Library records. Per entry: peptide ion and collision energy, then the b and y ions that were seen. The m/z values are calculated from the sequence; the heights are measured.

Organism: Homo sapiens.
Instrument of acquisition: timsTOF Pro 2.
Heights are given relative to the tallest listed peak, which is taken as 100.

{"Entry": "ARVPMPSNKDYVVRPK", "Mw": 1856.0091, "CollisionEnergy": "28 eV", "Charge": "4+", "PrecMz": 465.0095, "peak_mz": [327.214, 499.335, 502.798, 555.307, 559.819, 598.404, 603.336, 651.862, 652.360, 739.392, 761.467, 853.435, 876.494], "RelativeIntensity": [65, 16, 65, 49, 34, 93, 34, 100, 53, 92, 32, 50, 38], "label": ["b3+", "y4+", "y8++", "b5+", "y9++", "y5+", "y10++", "y11++", "b6+", "b7+", "y6+", "b8+", "y7+"]}

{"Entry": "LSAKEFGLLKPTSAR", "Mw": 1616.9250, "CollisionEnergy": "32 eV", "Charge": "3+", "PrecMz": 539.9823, "peak_mz": [330.195, 434.236, 529.298, 531.289, 609.846, 643.379, 659.383, 673.893, 733.388, 772.468, 846.472, 885.552, 942.573], "RelativeIntensity": [48, 70, 46, 100, 26, 11, 51, 12, 11, 13, 24, 44, 28], "label": ["y6++", "y4+", "b5+", "y5+", "y11++", "b12++", "y6+", "y12++", "b7+", "y7+", "b8+", "y8+", "y9+"]}

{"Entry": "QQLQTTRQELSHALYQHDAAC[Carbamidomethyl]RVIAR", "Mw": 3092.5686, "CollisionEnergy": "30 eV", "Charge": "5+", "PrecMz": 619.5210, "peak_mz": [359.240, 458.761, 516.274, 584.804, 648.833, 730.365, 786.907, 822.425, 890.955, 916.515, 1296.659], "RelativeIntensity": [29, 87, 29, 100, 14, 43, 88, 29, 30, 68, 16], "label": ["y3+", "y8++", "y9++", "y10++", "y11++", "y12++", "y13++", "y14++", "y15++", "y8+", "y11+"]}

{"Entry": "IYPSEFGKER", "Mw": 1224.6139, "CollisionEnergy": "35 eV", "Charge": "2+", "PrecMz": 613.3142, "peak_mz": [277.155, 432.257, 489.278, 636.346, 765.389, 852.421, 949.474], "RelativeIntensity": [50, 14, 30, 74, 31, 100, 84], "label": ["b2+", "y3+", "y4+", "y5+", "y6+", "y7+", "y8+"]}

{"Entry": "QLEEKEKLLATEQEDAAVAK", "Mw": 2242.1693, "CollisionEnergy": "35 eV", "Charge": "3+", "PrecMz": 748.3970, "peak_mz": [317.218, 371.193, 388.255, 459.293, 500.235, 556.322, 574.320, 591.840, 623.320, 703.362, 706.885, 743.909, 770.914, 831.421, 872.478, 892.949, 928.468, 936.999, 960.463, 963.986, 1001.521, 1013.521, 1049.039, 1058.063, 1061.511, 1111.636, 1132.548, 1245.632], "RelativeIntensity": [48, 12, 31, 29, 65, 98, 45, 25, 27, 26, 34, 61, 52, 32, 15, 100, 15, 70, 60, 12, 70, 15, 29, 30, 43, 14, 80, 46], "label": ["y3+", "b3+", "y4+", "y5+", "b4+", "b9++", "y6+", "b10++", "y12++", "y7+", "b12++", "y14++", "b13++", "y8+", "y16++", "b15++", "b16++", "y17++", "y9+", "b17++", "y18++", "b18++", "b19++", "y19++", "y10+", "b9+", "y11+", "y12+"]}

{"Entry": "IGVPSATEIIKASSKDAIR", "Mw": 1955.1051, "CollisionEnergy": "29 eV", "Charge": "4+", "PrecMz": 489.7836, "peak_mz": [359.240, 488.283, 601.367, 602.362, 626.351, 665.888, 689.394, 716.412, 776.426, 795.446, 843.973, 847.463, 975.558, 1088.642], "RelativeIntensity": [59, 73, 35, 100, 35, 35, 32, 35, 34, 77, 66, 88, 41, 72], "label": ["y3+", "y9++", "y11++", "y5+", "b7+", "y12++", "y6+", "y13++", "y7+", "y15++", "y16++", "y8+", "y9+", "y10+"]}

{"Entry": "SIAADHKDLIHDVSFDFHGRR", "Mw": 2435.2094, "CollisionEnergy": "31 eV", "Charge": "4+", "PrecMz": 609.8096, "peak_mz": [336.688, 388.242, 458.225, 467.736, 511.252, 560.786, 595.283, 618.299, 658.833, 672.369, 686.829, 708.367, 743.371, 787.396, 857.426, 921.474, 951.489, 1047.517, 1064.573, 1120.565, 1235.592], "RelativeIntensity": [76, 13, 80, 16, 100, 40, 15, 80, 87, 61, 13, 33, 53, 32, 52, 43, 32, 89, 28, 60, 31], "label": ["y5++", "y3+", "b5+", "y7++", "y8++", "y9++", "b6+", "y10++", "b12++", "y5+", "y11++", "b13++", "y12++", "y6+", "y14++", "y15++", "b9+", "y17++", "b10+", "y9+", "y10+"]}

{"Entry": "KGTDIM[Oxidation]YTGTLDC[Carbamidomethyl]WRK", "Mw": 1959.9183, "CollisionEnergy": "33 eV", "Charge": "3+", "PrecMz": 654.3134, "peak_mz": [303.214, 325.166, 382.679, 402.198, 439.221, 463.718, 489.293, 515.282, 518.256, 542.753, 568.779, 649.324, 650.311, 662.318, 723.829, 764.351, 825.381, 877.435, 926.429, 978.483, 983.450, 1035.504, 1084.498, 1136.552, 1299.615, 1446.650], "RelativeIntensity": [60, 58, 82, 39, 43, 21, 24, 23, 39, 40, 33, 10, 54, 76, 14, 100, 10, 70, 31, 10, 33, 60, 23, 50, 21, 31], "label": ["y2+", "y4++", "y5++", "b4+", "y6++", "b8++", "y3+", "b5+", "y8++", "b10++", "y9++", "y4+", "y10++", "b6+", "y11++", "y5+", "b7+", "y6+", "b8+", "y7+", "b9+", "y8+", "b10+", "y9+", "y10+", "y11+"]}

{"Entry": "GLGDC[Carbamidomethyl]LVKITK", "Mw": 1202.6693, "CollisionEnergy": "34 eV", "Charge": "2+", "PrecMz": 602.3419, "peak_mz": [343.161, 361.245, 489.340, 503.192, 588.408, 616.276, 701.492, 715.344, 843.439, 861.523, 956.523, 976.550, 1033.571], "RelativeIntensity": [43, 60, 100, 46, 21, 25, 46, 10, 24, 27, 11, 12, 75], "label": ["b4+", "y3+", "y4+", "b5+", "y5+", "b6+", "y6+", "b7+", "b8+", "y7+", "b9+", "y8+", "y9+"]}

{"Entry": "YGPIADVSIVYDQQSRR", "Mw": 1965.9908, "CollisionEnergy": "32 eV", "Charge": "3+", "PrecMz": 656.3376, "peak_mz": [318.145, 331.220, 337.688, 476.733, 502.266, 526.268, 582.810, 626.326, 674.369, 675.860, 733.373, 768.892, 789.396, 825.434, 873.960, 902.471, 952.460], "RelativeIntensity": [23, 15, 16, 9, 9, 18, 26, 16, 12, 52, 25, 100, 17, 11, 8, 27, 7], "label": ["b3+", "y2+", "y5++", "y7++", "b5+", "y8++", "y9++", "y10++", "y5+", "y11++", "y12++", "y13++", "y6+", "y14++", "y15++", "y16++", "y7+"]}

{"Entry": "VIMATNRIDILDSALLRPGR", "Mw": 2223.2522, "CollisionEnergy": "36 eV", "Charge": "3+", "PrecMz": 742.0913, "peak_mz": [329.193, 344.200, 415.237, 435.269, 485.294, 492.783, 516.285, 564.316, 598.378, 605.867, 620.858, 663.380, 711.462, 719.922, 905.518, 948.540, 984.559, 1006.557, 1014.540, 1025.578, 1063.099, 1097.643, 1127.624, 1355.735, 1513.804], "RelativeIntensity": [39, 31, 100, 63, 12, 48, 77, 36, 28, 98, 29, 23, 11, 49, 28, 24, 11, 46, 11, 49, 26, 11, 13, 40, 12], "label": ["y3+", "b3+", "b4+", "y8++", "y4+", "y9++", "b5+", "b10++", "y5+", "y11++", "b11++", "y12++", "y6+", "y13++", "y16++", "b17++", "y9+", "y18++", "b9+", "b19++", "y19++", "y10+", "b10+", "b12+", "b14+"]}